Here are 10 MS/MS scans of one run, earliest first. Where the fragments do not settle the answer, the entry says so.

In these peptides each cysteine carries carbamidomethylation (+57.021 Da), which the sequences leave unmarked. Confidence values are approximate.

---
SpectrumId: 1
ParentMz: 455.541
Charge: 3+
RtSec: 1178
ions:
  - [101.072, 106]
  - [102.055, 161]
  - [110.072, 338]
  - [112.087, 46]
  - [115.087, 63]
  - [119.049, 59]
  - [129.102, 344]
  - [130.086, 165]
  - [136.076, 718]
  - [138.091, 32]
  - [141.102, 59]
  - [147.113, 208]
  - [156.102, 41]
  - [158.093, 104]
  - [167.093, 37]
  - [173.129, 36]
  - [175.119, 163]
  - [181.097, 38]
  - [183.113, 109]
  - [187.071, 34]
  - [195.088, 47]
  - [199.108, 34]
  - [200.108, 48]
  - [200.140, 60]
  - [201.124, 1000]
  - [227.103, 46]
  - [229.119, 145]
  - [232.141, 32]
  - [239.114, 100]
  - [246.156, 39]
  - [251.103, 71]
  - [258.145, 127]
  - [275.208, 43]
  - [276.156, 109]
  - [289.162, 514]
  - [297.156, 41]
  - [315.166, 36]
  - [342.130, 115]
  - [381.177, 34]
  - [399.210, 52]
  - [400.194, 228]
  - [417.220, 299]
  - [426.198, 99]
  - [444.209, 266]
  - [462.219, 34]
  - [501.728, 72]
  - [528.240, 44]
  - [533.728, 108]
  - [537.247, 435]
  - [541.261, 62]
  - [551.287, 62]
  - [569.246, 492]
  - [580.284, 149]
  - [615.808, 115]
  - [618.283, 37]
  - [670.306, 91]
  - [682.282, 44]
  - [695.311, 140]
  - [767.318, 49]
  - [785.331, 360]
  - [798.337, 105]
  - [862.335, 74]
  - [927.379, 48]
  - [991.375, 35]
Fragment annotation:
* 175.119 = y1+ +R
* 232.141 = y2+ +G
* 289.162 = y3+ +G
* 417.220 = y4+ +Q
* 580.284 = y5+ +Y
* 695.311 = y6+ +D
* 315.166 = b3+ +KGE
* 444.209 = b4+ +E
* 541.261 = b5+ +P
* 670.306 = b6+ +E
* 785.331 = b7+ +D
* 158.093 = y1-NH3+
* 399.210 = y4-H2O+
* 400.194 = y4-NH3+
* 297.156 = b3-H2O+
* 426.198 = b4-H2O+
* 767.318 = b7-H2O+
* 342.130 = internal PED
* 101.072 = imm Q
* 102.055 = imm E
* 112.087 = imm R-NH3
* 136.076 = imm Y
First choice: KGEEPEDYQGGR
P(correct): 99%
Mods: none; Backbone bonds with an ion: 9 of 11; Taxon: Sparus aurata

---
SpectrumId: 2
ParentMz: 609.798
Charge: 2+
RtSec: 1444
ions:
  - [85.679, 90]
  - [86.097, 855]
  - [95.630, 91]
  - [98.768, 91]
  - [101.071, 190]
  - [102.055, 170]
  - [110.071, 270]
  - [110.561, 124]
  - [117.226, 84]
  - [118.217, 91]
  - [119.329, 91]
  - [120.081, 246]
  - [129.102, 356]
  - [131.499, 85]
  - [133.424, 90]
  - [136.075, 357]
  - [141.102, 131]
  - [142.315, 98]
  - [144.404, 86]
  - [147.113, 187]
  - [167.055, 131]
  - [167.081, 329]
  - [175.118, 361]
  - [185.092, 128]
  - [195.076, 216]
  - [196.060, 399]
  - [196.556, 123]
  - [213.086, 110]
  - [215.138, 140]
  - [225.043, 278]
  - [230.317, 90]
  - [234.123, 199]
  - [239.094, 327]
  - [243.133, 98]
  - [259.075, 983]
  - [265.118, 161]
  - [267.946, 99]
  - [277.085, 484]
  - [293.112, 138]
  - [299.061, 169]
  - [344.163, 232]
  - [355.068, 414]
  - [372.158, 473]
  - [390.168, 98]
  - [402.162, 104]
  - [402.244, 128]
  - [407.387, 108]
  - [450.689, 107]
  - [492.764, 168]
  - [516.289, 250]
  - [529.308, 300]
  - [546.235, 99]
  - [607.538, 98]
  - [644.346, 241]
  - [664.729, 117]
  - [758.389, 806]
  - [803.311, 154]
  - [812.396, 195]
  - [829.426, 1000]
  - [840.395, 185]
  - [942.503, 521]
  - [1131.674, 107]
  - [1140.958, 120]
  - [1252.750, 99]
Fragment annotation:
* 175.118 = y1+ +R
* 402.244 = y3+ +NL
* 516.289 = y4+ +N
* 644.346 = y5+ +Q
* 758.389 = y6+ +N
* 829.426 = y7+ +A
* 942.503 = y8+ +I
* 277.085 = b2+ +EM(+15.99)
* 390.168 = b3+ +I
* 812.396 = y7-NH3+
* 213.086 = b2-CH4SO+
* 259.075 = b2-H2O+
* 372.158 = b3-H2O+
* 102.055 = a1+
* 86.097 = imm L/I
* 101.071 = imm Q
First choice: EM(+15.99)IANQNNLR
P(correct): 99%
Mods: oxidation on M2; Backbone bonds with an ion: 7 of 9; Taxon: Sparus aurata

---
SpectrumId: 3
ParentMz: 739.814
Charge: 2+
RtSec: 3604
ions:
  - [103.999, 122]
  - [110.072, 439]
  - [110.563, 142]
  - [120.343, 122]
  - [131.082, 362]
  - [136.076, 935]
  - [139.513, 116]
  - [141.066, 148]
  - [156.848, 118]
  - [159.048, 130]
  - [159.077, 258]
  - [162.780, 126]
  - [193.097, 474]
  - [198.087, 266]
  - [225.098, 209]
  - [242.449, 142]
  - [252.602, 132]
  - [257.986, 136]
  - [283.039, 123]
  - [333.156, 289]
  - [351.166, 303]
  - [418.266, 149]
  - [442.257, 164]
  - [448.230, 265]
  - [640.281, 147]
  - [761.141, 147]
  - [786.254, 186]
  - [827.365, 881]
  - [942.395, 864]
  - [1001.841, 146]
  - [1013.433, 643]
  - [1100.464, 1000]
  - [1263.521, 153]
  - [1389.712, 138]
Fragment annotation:
* 448.230 = y3+ +WSR
* 827.365 = y6+ +SYE
* 942.395 = y7+ +D
* 1013.433 = y8+ +A
* 1100.464 = y9+ +S
* 1263.521 = y10+ +Y
* 159.077 = b2+ +GT
* 141.066 = b2-H2O+
* 198.087 = b3-H2O+
* 131.082 = a2+
* 136.076 = imm Y
First choice: GTGYSADSYEWSR
P(correct): 99%
Mods: none; Backbone bonds with an ion: 7 of 12; Taxon: Sparus aurata

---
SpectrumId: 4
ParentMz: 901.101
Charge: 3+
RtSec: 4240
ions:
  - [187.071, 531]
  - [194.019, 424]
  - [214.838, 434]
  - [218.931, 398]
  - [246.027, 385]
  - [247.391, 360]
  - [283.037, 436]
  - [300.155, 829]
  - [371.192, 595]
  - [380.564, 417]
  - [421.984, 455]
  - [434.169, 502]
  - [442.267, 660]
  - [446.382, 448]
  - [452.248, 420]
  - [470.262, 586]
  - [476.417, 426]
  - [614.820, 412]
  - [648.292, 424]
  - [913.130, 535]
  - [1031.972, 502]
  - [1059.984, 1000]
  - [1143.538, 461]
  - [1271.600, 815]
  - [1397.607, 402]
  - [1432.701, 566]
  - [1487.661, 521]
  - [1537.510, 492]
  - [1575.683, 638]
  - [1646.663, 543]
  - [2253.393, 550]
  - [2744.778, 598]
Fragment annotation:
* 648.292 = y5+
* 1271.600 = y11+
* 1487.661 = y13+ +SE
* 1059.984 = y20++
* 187.071 = b2+ +EG
* 300.155 = b3+ +I
* 470.262 = b5+ +VA
* 1143.538 = y22-NH3++
* 452.248 = b5-H2O+
* 442.267 = a5+
First choice: EGIVAIGGTSEISSEGTQHSISEQER
P(correct): 90%
Mods: none; Backbone bonds with an ion: 7 of 25; Taxon: Sparus aurata

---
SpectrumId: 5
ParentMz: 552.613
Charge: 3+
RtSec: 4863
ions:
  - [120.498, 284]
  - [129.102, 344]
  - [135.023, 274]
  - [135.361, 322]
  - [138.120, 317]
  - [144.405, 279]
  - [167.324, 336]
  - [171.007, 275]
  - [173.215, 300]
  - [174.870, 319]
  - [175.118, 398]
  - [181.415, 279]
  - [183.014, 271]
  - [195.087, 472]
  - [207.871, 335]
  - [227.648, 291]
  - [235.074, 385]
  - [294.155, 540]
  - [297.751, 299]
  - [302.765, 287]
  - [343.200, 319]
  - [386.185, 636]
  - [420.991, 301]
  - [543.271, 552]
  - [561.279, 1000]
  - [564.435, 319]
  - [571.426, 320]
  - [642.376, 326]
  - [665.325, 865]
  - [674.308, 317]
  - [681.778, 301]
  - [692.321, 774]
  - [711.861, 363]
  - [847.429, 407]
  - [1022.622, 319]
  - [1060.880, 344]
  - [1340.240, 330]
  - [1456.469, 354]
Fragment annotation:
* 175.118 = y1+ +R
* 561.279 = y5+
* 692.321 = y6+ +M
* 195.087 = b2+ +GH
* 294.155 = b3+ +V
* 665.325 = b6+ +IEE
* 386.185 = y3-NH3+
* 543.271 = y5-H2O+
* 674.308 = y6-H2O+
* 847.429 = b8-H2O+
First choice: GHVIEEISVMGTPMR
P(correct): 90%
Mods: none; Backbone bonds with an ion: 6 of 14

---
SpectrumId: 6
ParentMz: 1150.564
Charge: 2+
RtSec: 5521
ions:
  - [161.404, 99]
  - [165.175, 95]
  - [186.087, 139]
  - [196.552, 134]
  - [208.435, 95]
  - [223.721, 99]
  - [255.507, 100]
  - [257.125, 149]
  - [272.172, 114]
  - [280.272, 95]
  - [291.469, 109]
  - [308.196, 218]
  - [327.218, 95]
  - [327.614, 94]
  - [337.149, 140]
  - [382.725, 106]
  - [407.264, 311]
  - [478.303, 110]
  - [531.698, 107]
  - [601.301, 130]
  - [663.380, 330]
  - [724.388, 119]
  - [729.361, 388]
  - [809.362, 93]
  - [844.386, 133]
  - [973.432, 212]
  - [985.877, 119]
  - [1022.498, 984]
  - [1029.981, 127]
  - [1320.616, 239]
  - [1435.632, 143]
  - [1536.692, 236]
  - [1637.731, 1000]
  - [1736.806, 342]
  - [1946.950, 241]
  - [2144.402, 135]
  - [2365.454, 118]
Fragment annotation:
* 272.172 = y2+ +PR
* 601.301 = y6+
* 729.361 = y7+ +Q
* 844.386 = y8+ +D
* 973.432 = y9+ +E
* 1320.616 = y12+ +FTV
* 1435.632 = y13+ +D
* 1536.692 = y14+ +T
* 1637.731 = y15+ +T
* 1736.806 = y16+ +V
* 1946.950 = y18+ +PL
* 1022.498 = y19++ +P
* 186.087 = b2+ +GQ
* 257.125 = b3+ +A
* 663.380 = b7+
* 337.149 = b4-NH3+
* 308.196 = internal PPL
* 407.264 = internal PPLV
First choice: GQAPPLVTTDFTVEDQGNASPR
P(correct): 99%
Mods: none; Backbone bonds with an ion: 13 of 21; Taxon: Sparus aurata

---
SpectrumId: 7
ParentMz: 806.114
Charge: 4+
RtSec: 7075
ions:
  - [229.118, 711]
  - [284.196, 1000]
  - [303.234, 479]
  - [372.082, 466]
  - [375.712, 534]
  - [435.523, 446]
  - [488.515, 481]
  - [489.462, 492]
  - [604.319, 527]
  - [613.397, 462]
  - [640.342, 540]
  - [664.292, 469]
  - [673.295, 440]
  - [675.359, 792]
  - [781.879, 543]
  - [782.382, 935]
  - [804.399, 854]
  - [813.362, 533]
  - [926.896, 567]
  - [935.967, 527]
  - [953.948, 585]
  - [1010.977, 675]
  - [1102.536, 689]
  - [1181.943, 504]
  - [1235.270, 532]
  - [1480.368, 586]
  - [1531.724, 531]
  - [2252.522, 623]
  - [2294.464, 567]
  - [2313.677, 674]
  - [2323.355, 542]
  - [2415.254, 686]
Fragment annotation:
* 604.319 = y5+
* 675.359 = y6+ +A
* 804.399 = y7+ +E
* 926.896 = y15++
* 229.118 = b2+ +VE
First choice: VELFHDGQWGTVCDDRWGMQEAAVVCR
P(correct): 60%

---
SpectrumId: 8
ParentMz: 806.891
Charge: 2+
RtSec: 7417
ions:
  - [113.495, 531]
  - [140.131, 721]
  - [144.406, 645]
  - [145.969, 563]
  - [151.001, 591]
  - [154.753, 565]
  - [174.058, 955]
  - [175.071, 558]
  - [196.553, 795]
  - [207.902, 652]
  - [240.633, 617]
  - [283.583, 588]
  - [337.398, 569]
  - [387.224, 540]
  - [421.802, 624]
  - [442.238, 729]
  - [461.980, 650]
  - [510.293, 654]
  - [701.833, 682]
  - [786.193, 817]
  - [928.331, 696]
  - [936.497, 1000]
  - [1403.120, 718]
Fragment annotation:
* 510.293 = y4+
* 936.497 = y8+
* 174.058 = b1+ +(+42.01)-M
First choice: (+42.01)-MDSTSLEPSLYTVK
P(correct): 60%

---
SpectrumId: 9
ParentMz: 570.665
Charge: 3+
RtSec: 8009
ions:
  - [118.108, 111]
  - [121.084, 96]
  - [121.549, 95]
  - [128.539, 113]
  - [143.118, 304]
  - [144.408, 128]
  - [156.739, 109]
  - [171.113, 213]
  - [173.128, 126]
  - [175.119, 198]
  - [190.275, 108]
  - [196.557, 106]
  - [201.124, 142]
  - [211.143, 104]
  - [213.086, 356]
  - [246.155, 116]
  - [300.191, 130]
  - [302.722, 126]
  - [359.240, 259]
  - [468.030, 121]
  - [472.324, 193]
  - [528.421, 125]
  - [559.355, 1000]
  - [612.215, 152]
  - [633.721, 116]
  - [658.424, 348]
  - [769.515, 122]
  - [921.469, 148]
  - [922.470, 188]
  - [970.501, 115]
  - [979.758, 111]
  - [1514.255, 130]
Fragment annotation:
* 175.119 = y1+ +R
* 246.155 = y2+ +A
* 359.240 = y3+ +I
* 472.324 = y4+ +I
* 559.355 = y5+ +S
* 658.424 = y6+ +V
* 211.143 = b2+ +LP
* 921.469 = b9-H2O+
* 173.128 = internal SL-CO
* 201.124 = internal SL
* 300.191 = internal SLV
First choice: LPIVNEEGSLVSIIAR
P(correct): 90%
Mods: none; Backbone bonds with an ion: 7 of 15; Taxon: Sparus aurata

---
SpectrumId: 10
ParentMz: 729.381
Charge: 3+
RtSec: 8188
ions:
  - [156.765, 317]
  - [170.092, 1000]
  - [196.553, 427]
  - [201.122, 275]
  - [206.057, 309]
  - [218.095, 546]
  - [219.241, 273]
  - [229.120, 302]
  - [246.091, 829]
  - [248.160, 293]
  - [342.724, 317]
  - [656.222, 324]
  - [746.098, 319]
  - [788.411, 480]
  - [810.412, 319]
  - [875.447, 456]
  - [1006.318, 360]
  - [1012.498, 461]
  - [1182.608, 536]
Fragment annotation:
* 248.160 = y2+ +TK
* 788.411 = y7+
* 875.447 = y8+ +S
* 1012.498 = y9+ +H
* 1182.608 = y11+ +GL
* 246.091 = b2+ +NM
* 218.095 = a2+
First choice: NMGTLFGLGLGLHSPLNSETK
P(correct): 90%
Mods: none; Backbone bonds with an ion: 6 of 20

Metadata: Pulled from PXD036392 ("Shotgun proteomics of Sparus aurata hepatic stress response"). Taxon: Sparus aurata. Label-free shotgun proteomics of gilthead seabream liver to characterise the hepatic stress response. Three separate trials (overcrowding, repeated net handling with air exposure, and hypoxia) each compared a control group with a challenged group in triplicate tanks, with two fish sampled per tank. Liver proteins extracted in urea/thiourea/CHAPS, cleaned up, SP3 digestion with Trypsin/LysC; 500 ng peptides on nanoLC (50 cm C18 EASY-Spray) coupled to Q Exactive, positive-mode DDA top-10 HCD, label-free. The enzyme used for digestion was trypsin. Instrument for these spectra: Q Exactive.